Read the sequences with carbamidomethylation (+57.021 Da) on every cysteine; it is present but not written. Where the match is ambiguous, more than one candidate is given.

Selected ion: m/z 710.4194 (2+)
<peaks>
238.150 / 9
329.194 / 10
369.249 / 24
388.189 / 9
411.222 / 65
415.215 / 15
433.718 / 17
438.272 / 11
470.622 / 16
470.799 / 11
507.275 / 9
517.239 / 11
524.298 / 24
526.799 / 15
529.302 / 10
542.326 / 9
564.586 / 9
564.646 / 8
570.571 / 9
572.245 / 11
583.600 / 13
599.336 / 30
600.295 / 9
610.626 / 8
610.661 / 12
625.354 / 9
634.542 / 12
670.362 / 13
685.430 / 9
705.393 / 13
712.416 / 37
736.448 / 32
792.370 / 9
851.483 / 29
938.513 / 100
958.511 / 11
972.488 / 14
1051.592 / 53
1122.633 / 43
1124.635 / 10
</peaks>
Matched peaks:
411.22 → y3
524.30 → y4
736.45 → y6
851.48 → y7
938.51 → y8
1051.59 → y9
1122.63 → y10
369.25 → b4
507.28 → y4-NH3
415.22 → int SDLV
Candidate: IALALSDLVIYTK
Confidence: very high, 99%
Modifications: none | Mass error: -10.0 ppm | Explained intensity: 51% | Bond coverage: 7 of 12 | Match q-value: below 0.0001 | Measured neutral mass: 1418.824 Da | Order not shown by the fragments: I1-L3, L8-V9, Y11-K13

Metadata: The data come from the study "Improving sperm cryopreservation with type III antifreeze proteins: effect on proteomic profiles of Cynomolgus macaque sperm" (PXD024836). Experimental condition: organism: Macaca fascicularis; material: sperm. The sample was digested using trypsin. Instrument of acquisition: timsTOF Pro.